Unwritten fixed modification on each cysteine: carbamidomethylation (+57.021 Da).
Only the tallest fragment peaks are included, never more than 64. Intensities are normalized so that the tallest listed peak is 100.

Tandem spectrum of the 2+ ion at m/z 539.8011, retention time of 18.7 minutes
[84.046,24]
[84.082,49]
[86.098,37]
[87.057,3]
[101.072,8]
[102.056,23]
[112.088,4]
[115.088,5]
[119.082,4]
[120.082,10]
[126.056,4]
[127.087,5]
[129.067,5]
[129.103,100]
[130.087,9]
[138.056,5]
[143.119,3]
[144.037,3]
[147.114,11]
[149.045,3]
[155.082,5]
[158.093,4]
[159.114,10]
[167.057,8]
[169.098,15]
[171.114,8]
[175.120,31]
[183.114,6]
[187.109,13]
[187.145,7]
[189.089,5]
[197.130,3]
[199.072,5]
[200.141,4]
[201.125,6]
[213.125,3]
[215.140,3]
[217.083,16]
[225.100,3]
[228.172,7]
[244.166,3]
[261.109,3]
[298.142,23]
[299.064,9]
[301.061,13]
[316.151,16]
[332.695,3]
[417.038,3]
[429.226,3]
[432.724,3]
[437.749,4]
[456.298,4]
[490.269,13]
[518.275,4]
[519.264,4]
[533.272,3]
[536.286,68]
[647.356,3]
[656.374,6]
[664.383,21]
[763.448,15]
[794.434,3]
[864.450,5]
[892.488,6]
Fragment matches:
- y4, 536.286
- imm K-NH3, 84.082
- y1, 175.120
- imm E-H2O, 84.046
- b3-H2O, 298.142
- imm E, 102.056
- y5, 664.383
- b3, 316.151
- b2-H2O, 169.098
- y6, 763.448
- y8^2, 490.269
- b2, 187.109
- a2, 159.114
- y7, 892.488
- y7-H2O^2, 437.749
- y1-NH3, 158.093
- y4-NH3, 519.264
- imm R-NH3, 112.088
- y4-H2O, 518.275
- y5-NH3, 647.356
- y5^2, 332.695
Match: VSEVKPTYR (confident, 99%)
Formula: C48H79N13O15
Theoretical neutral mass: 1077.5819 Da
Bonds covered: 6 of 8
From protein: Transcriptional activator protein Pur-alpha (Pura, P42669)
Location: 245-253
Species: Mus musculus
Measured neutral mass: 1077.588 Da
Order not fixed by the main ion series: P6-Y8

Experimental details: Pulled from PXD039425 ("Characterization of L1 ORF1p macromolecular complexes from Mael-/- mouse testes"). The sample was sourced from Mus musculus. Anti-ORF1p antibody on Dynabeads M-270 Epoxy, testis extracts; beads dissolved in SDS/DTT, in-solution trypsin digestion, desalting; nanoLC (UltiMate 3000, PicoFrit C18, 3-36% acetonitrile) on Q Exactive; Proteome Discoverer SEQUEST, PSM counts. The sample: strain: C57BL/6; material: testis extract; genotype: Mael knockout; time: 3 months of age; treatment: anti-ORF1p immunoprecipitation; rnase treatment: none. Proteolysis was carried out with trypsin. Measured on Q Exactive (HCD).